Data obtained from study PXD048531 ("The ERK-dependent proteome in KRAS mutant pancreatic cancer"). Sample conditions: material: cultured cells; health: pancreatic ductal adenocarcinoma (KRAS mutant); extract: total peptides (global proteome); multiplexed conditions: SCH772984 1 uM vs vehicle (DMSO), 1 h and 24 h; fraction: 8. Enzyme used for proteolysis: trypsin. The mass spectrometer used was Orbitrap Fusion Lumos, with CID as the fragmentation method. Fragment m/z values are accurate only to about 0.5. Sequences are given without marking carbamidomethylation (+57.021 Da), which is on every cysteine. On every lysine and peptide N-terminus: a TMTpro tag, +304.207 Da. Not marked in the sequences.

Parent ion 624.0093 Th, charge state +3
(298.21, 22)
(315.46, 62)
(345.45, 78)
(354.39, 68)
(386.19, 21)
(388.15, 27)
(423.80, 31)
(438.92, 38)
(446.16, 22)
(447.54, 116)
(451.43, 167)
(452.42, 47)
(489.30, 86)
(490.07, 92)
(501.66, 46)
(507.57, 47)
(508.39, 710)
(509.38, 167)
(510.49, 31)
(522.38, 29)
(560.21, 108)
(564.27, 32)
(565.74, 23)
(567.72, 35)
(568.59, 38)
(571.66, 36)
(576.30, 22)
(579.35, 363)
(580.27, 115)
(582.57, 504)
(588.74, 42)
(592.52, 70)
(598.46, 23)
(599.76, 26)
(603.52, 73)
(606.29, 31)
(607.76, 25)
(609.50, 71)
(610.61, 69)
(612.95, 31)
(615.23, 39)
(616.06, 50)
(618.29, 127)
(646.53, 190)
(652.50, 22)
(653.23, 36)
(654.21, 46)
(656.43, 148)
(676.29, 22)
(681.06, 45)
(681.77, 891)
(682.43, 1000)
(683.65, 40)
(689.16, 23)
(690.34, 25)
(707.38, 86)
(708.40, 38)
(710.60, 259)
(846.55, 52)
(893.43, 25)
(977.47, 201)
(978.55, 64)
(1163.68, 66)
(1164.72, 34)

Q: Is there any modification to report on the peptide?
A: The answer is no.

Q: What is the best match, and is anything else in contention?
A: QVADQMWQAGK, near certain

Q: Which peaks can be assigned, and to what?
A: 423.80 b5^2+ | 447.54 y5^2+ | 451.43 y1 | 452.42 y1 isotope | 489.30 b6^2+ | 508.39 y2 | 509.38 y2 isotope | 579.35 y3 | 580.27 y3 isotope | 582.57 b7^2+ | 603.52 b3 | 618.29 precursor-18^3+ | 646.53 b8^2+ | 681.77 b9^2+ | 707.38 y4 | 708.40 y4 isotope | 710.60 b10^2+ or y10-18^2+ | 846.55 b5 | 893.43 y5 | 977.47 b6 | 978.55 b6 isotope | 1163.68 b7 | 1164.72 b7 isotope

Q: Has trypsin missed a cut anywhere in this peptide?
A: It has none.

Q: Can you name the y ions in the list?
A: y1, y2, y3, y4 and y5.

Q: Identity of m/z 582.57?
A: m/z 582.57 is b7^2+: the first 7 residues (QVADQMW), charge 2+.